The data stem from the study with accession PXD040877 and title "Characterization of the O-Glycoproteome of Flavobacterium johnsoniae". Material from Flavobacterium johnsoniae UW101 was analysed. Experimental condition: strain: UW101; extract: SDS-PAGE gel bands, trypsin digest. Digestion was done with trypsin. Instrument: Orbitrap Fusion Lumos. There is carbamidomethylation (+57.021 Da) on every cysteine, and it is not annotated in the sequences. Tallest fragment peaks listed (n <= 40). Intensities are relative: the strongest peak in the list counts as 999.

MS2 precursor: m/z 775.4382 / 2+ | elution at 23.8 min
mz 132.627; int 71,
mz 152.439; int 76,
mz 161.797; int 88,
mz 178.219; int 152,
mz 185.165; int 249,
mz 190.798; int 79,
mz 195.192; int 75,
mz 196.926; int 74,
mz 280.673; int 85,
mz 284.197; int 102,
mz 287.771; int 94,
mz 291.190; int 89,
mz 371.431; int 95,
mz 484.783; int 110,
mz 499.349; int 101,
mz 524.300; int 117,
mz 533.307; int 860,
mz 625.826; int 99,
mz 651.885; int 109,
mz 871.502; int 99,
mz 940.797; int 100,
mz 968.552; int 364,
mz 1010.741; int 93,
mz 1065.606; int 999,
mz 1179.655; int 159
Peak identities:
a(2)+: 185.165
b(3)+: 284.197
y(8)++: 484.783
y(9)-H2O++: 524.300
y(9)++: 533.307
y(7)+: 871.502
y(8)+: 968.552
y(9)+: 1065.606
y(10)+: 1179.655
Candidate sequences:
1. LVASNPPQTPEIKR	0.90
Monoisotopic mass: 1548.8624 Da | Cleavages seen: 5 of 13 | Protein: VWFA domain-containing protein (Fjoh_2058, A5FI82) | Location: 1666-1679 | Protein's organism: Flavobacterium johnsoniae | Neutral mass: 1548.862 Da